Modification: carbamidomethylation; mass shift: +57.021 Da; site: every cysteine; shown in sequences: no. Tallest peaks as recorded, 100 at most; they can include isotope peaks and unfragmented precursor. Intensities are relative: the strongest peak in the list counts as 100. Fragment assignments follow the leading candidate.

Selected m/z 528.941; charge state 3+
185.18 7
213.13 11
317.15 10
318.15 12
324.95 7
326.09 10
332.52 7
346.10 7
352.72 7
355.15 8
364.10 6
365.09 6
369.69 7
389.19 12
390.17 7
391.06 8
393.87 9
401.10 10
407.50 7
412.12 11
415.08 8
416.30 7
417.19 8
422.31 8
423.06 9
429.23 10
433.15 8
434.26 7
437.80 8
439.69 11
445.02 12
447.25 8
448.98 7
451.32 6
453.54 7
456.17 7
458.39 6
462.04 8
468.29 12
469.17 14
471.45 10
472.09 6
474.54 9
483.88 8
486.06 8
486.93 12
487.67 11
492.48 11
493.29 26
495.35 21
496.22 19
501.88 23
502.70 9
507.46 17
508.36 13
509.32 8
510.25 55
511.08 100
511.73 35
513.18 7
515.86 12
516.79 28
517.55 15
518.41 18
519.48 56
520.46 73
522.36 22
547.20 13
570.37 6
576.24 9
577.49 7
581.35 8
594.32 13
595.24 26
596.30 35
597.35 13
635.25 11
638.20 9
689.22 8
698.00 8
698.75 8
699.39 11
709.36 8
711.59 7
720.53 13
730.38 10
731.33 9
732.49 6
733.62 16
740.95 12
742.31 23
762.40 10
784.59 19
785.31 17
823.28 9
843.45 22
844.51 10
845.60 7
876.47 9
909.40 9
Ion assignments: 433.15 y4; 596.30 y5 +Y; 709.36 y6 +I; 823.28 y7 +N; 412.12 y7 2+; 594.32 b5; 762.40 b7 +PA; 876.47 b8 +N; 495.35 b9 2+ +I; 597.35 y5 13C
Assignment: M[Oxidation]FVLSPANIYNATK (90%)
Cleavages seen: 5 of 13
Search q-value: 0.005
Residues the ladder does not order: M1-S5, P6-A7, N11-K14

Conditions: Species of origin: Chlamydomonas reinhardtii. Sample conditions: run type: fraction series; strain: UTEX 2337 (cell wall-less); material: whole cells; extract: nuclear extract (CelLytic PN kit); method: size exclusion fractionation (BioSep-SEC-s4000), Orbitrap Fusion; fraction: 14. Digested with trypsin. Low-resolution MS/MS; allow 0.5 m/z on fragment masses.